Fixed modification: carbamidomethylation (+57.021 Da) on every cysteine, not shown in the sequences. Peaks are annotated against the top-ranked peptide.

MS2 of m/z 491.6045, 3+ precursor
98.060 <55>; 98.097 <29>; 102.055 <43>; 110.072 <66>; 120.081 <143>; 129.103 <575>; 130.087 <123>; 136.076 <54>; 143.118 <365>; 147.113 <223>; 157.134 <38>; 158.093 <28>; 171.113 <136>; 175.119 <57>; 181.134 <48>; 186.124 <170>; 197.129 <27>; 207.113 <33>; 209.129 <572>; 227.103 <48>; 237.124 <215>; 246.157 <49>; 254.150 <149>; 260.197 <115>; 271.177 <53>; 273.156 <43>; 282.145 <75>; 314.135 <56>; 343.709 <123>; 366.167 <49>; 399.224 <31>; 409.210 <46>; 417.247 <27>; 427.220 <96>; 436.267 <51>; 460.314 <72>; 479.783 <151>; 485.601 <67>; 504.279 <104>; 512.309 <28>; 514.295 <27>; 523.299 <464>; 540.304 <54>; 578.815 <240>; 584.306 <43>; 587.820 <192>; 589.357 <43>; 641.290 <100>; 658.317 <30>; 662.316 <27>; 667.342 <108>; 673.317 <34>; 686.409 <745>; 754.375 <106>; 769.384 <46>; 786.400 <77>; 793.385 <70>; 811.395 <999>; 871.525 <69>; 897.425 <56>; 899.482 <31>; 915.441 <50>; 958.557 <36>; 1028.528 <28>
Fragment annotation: no assignments
Best hit: not identified

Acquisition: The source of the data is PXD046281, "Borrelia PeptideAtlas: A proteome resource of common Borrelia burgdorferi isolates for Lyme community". The sample was sourced from Borreliella burgdorferi.